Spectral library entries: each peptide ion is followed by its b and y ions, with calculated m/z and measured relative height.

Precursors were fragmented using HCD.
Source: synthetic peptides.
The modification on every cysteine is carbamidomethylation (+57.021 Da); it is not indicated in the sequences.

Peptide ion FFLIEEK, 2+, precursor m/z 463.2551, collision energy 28
147.113	30	y1
276.155	150	y2
295.144	320	b2
389.721	20	y6^2
405.198	130	y3
408.228	50	b3
518.282	270	y4
631.366	999	y5
778.435	320	y6

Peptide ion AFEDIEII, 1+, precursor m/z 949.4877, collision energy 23
219.113	70	b2
245.186	40	y2
348.155	60	b3
463.182	210	b4
576.266	430	b5
705.309	999	b6
818.393	799	b7

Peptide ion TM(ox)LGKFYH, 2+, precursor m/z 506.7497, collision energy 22
156.077	552	y1
249.090	736	b2
319.140	79	y2
362.174	184	b3
382.708	53	y6^2
419.196	53	b4
456.226	210	y7^2
466.208	79	y3
547.291	53	b5
594.303	53	y4
651.325	473	y5
694.359	79	b6
764.409	999	y6
857.423	447	b7

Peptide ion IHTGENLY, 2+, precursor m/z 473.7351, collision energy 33
182.081	999	y1
251.150	380	b2
269.635	20	b5^2
295.165	50	y2
326.656	30	b6^2
352.198	160	b3
383.198	10	b7^2
409.219	50	b4
538.262	200	b5
652.305	789	b6
765.389	220	b7

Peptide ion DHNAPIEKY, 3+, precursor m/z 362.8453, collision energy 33
182.081	80	y1
253.093	749	b2
268.117	20	b5^2
310.176	350	y2
325.181	90	y5^2
367.136	869	b3
438.173	999	b4
439.219	120	y3
535.226	70	b5
552.303	80	y4
649.356	20	y5

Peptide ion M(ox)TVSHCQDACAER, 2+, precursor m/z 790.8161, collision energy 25
175.119	150	y1
249.090	450	b2
304.162	150	y2
348.159	260	b3
572.250	240	b5
573.724	240	y9^2
606.266	989	y5
617.240	799	y10^2
666.775	709	y11^2
849.352	160	y7
975.366	679	b8
1009.383	629	y8
1146.442	709	y9
1233.474	999	y10
1406.513	170	b12

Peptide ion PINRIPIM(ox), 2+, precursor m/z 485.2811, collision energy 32
166.053	719	y1
211.144	300	b2
241.148	100	b4^2
279.137	110	y2
297.690	250	b5^2
325.187	30	b3
346.216	450	b6^2
376.190	390	y3
402.758	50	b7^2
481.288	569	b4
489.274	40	y4
594.372	579	b5
645.375	70	y5
691.425	50	b6
759.418	999	y6
804.509	310	b7
872.502	509	y7

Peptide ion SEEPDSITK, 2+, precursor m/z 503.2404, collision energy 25
147.113	30	y1
217.082	829	b2
248.160	80	y2
330.682	80	y6^2
346.124	240	b3
361.245	20	y3
395.203	30	y7^2
448.277	60	y4
563.304	40	y5
660.356	999	y6
789.399	619	y7
918.441	20	y8

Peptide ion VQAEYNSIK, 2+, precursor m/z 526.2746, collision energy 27
147.113	40	y1
228.134	609	b2
260.197	20	y2
299.171	80	b3
347.229	40	y3
428.214	10	b4
461.272	60	y4
476.740	110	y8^2
624.335	120	y5
753.378	130	y6
824.415	999	y7
952.473	60	y8

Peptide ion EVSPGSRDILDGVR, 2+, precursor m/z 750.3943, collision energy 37
175.119	370	y1
229.118	130	b2
274.187	20	y2
316.150	10	b3
331.209	999	y3
357.182	80	b7^2
446.236	30	y4
559.320	50	y5
592.823	80	y11^2
636.339	60	y12^2
672.404	150	y6
685.873	130	y13^2
713.358	30	b7
787.431	60	y7
828.385	100	b8
941.469	50	b9
1054.553	30	b10
1169.580	380	b11
1226.601	40	b12
1325.670	30	b13

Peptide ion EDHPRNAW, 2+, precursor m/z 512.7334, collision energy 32
205.097	70	y1
276.134	20	y2
375.170	20	b6^2
382.136	130	b3
390.699	190	y6^2
410.688	60	b7^2
448.212	30	y7^2
546.278	60	y4
643.331	999	y5
749.333	20	b6
780.390	90	y6
820.370	50	b7

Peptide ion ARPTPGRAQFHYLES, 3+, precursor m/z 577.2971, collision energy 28
106.050	39	y1
228.146	39	b2
235.092	65	y2
348.177	39	y3
468.262	26	b9^2
511.240	13	y4
541.796	130	b10^2
610.326	999	b11^2
691.857	506	b12^2
748.399	298	b13^2
751.873	39	y13^2
812.921	65	b14^2